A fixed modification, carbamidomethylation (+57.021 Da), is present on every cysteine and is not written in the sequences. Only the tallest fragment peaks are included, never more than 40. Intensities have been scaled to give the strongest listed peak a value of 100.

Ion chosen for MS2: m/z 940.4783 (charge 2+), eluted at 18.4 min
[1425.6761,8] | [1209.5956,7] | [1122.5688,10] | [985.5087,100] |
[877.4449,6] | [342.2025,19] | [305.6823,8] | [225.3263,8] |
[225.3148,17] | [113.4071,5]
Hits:
1. VLELSESHPANGEQTIR [fairly high]
PTMs: none | Molecular formula: C79H130N24O29 | Calculated mass: 1878.9436 Da | Bonds covered: 5 of 16 | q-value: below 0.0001 | Residues the ladder does not order: V1-E3, S5-E6, P9-R17
Explained peaks:
342.2025	b3
877.4449	b8-H2O
985.5087	y9
1122.5688	y10
1209.5956	y11
1425.6761	y13

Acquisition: Sampled organism(s): Mus musculus. Sample details: strain: NIH3T3; material: cell lysate; extract: biotinylated 20(S)-hydroxycholesterol probe pulldown. Protein cleavage by trypsin. Fragmentation was carried out by HCD.